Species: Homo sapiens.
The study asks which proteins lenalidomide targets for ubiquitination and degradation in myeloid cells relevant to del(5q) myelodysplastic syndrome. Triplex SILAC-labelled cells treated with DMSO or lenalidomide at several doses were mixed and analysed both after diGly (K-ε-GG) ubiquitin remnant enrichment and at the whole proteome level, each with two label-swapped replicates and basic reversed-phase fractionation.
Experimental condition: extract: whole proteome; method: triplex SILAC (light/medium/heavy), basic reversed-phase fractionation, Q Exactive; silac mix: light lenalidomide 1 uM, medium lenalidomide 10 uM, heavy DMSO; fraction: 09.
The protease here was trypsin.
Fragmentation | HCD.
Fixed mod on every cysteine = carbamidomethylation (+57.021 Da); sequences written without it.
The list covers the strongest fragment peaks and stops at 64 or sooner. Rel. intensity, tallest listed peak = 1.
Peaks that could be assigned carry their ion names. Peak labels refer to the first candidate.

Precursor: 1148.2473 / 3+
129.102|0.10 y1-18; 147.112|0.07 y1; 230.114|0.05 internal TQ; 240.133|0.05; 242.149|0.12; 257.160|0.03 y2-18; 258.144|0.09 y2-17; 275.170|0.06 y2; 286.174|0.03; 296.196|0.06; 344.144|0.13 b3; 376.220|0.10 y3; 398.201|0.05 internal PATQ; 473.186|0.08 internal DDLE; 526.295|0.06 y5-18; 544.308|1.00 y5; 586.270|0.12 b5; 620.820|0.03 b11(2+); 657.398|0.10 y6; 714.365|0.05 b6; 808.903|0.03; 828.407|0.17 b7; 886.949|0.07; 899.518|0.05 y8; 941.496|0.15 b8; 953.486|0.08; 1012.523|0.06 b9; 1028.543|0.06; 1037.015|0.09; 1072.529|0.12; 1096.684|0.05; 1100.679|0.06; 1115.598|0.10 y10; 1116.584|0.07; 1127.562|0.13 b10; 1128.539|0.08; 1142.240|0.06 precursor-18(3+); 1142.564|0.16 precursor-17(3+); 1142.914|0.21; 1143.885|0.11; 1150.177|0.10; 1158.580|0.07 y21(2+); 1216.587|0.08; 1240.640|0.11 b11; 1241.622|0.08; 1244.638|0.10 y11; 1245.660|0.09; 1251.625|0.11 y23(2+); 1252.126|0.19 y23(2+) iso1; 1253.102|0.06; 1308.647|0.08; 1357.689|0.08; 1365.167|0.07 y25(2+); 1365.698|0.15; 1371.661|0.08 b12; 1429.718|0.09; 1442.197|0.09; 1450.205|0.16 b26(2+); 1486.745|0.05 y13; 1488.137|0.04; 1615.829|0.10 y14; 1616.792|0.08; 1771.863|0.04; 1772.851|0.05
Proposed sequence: IDDLEKNIADLMTQAGVEELESENKIPATQK
ID confidence: 0.99
PTMs: none | Precursor error: +0.5 ppm | Explained intensity: 63% | Cleavages seen: 19 of 30 | Organism: Homo sapiens | Measured neutral mass: 3441.720 Da | Stretches of unproven order: I1-D3, L4-E5, T13-V17, E19-L20, S22-E23, N24-K25, P27-A28